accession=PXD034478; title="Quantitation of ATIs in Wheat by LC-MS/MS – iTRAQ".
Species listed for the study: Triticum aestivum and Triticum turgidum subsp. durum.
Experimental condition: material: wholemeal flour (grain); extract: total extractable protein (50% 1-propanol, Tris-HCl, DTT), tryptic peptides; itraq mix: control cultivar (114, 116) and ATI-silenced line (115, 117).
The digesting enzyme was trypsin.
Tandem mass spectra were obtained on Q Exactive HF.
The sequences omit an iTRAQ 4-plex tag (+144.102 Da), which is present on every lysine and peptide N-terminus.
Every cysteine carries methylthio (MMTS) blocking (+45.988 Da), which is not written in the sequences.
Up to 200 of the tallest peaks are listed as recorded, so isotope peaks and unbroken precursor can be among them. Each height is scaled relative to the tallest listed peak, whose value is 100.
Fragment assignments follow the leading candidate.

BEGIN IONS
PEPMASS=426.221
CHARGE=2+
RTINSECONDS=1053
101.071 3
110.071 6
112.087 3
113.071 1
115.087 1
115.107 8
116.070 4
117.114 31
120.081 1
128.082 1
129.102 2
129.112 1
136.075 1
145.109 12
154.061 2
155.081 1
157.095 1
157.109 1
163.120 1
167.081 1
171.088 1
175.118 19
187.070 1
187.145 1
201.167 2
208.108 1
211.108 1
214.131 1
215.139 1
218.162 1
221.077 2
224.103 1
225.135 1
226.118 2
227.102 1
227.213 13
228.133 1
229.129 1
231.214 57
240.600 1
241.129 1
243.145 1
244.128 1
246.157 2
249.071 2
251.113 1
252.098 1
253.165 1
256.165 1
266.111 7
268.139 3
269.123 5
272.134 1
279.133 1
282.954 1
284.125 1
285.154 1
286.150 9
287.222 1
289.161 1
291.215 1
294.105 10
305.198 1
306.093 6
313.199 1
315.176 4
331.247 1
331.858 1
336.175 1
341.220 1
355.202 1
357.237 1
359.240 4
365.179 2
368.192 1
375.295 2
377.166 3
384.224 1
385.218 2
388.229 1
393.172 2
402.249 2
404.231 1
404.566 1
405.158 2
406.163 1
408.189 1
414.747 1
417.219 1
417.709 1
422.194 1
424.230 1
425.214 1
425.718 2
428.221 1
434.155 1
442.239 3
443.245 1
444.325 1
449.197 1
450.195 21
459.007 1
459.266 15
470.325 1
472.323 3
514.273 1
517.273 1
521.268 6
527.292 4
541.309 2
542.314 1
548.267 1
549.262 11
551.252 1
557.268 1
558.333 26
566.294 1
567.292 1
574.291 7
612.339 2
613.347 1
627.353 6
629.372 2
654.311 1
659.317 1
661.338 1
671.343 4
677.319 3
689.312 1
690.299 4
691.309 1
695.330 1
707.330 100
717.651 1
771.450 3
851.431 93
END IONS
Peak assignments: 175.118 is y1 +R, 459.266 is y5, 558.333 is y6 +V, 294.105 is b1 +C, 393.172 is b2 +V, 450.195 is b3 +G, 677.319 is b6 +AGV, 157.109 is y1-H2O, 313.199 is y3-H2O, 385.218 is y4-NH3, 442.239 is y5-NH3, 541.309 is y6-NH3, 266.111 is a1, 365.179 is a2, 417.219 is parent-H2O++, 417.709 is parent-NH3++, 851.431 is parent, 228.133 is internal-VGA, 285.154 is internal-VGAG, 112.087 is immonium R-NH3, 129.112 is immonium R, 145.109 is cleaved tag, 115.107 is reporter, 117.114 is reporter, 443.245 is y5-NH3 13C, 542.314 is y6-NH3 13C
Putative peptide: CVGAGVR (confidence 85%); or anything else (confidence 15%)
Modifications: only the fixed ones | Elemental formula: C31[13C]3H62N11[15N]O9S2 | Monoisotopic mass: 850.4275 Da | Backbone bonds with an ion: 4 of 6 | From protein: RNA 3'-terminal phosphate cyclase-like protein (TRITD_5Bv1G238460, A0A9R0XMG0) | Position in protein: 362-368 | Organism: Triticum turgidum | Measured neutral mass: 850.427 Da